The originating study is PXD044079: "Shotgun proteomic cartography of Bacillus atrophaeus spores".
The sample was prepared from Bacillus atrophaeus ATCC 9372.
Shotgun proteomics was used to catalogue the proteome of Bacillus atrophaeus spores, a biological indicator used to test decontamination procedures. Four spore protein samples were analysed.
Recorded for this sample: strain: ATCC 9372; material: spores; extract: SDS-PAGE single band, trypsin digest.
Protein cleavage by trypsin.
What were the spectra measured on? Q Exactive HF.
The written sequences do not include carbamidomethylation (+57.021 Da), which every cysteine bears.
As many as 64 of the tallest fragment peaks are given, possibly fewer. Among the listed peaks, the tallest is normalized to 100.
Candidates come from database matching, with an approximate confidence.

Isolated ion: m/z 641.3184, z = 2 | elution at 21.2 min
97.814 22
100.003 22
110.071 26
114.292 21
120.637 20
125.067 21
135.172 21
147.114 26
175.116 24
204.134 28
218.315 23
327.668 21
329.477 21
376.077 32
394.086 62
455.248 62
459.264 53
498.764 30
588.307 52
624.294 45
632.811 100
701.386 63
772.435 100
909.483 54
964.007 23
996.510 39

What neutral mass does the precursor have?
M = (m/z − 1.00728) × 2 = 1280.622 Da.

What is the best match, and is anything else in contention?
1. NGNSHAIENVAR 0.99

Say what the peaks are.
110.071,immonium H
175.116,y1
455.248,y8++
459.264,y4
498.764,y9++
588.307,y5
632.811,precursor-NH3++
701.386,y6
772.435,y7
909.483,y8
996.510,y9

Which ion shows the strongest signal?
The identity of the m/z 772.435 peak is y7: the last 7 residues (AIENVAR), charge 1+.

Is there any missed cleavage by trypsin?
Zero missed sites.

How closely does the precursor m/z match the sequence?
That is an error of +0.1 ppm, since the calculated m/z is 641.3184.